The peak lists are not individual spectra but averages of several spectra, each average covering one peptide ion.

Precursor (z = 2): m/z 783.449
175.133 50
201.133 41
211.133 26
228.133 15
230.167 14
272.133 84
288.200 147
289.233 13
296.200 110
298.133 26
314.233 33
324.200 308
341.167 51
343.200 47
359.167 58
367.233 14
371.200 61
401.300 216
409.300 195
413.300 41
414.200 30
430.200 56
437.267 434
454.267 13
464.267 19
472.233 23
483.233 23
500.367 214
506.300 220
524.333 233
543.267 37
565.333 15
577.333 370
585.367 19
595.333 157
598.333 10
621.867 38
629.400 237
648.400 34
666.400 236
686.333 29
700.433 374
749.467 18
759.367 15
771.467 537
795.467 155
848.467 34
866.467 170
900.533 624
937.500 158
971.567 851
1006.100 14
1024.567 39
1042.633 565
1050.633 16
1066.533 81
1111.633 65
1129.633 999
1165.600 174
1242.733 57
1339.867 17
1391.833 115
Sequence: Q(pyro)VLLSAAEAAEVILR, 99%
Modifications: cyclisation to pyroglutamate on Q1; Explained intensity: 87%; Bond coverage: 12 of 14; Protein: T-complex protein 1 subunit beta (Cct2, Q5XIM9); Protein positions: 502-516; Stretches of unproven order: Q1-L3
Fragment annotation:
| m/z | ion |
|---|---|
| 288.200 | y2 |
| 401.300 | y3 |
| 500.367 | y4 |
| 629.400 | y5 |
| 700.433 | y6 |
| 771.467 | y7 |
| 900.533 | y8 |
| 971.567 | y9 |
| 1042.633 | y10 |
| 1129.633 | y11 |
| 565.333 | y11^2+ |
| 1242.733 | y12 |
| 621.867 | y12^2+ |
| 324.200 | b3 |
| 437.267 | b4 |
| 524.333 | b5 |
| 595.333 | b6 |
| 666.400 | b7 |
| 866.467 | b9 |
| 937.500 | b10 |
| 1066.533 | b11 |
| 1165.600 | b12 |
| 1391.833 | b14 |
| 1024.567 | y10-H2O |
| 1111.633 | y11-H2O |
| 506.300 | b5-H2O |
| 577.333 | b6-H2O |
| 648.400 | b7-H2O |
| 848.467 | b9-H2O |
| 296.200 | a3 |
| 343.200 | internal LSAA |
| 371.200 | internal AAEV |

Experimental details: The sample is from Rattus norvegicus. Fragmentation was done with CID.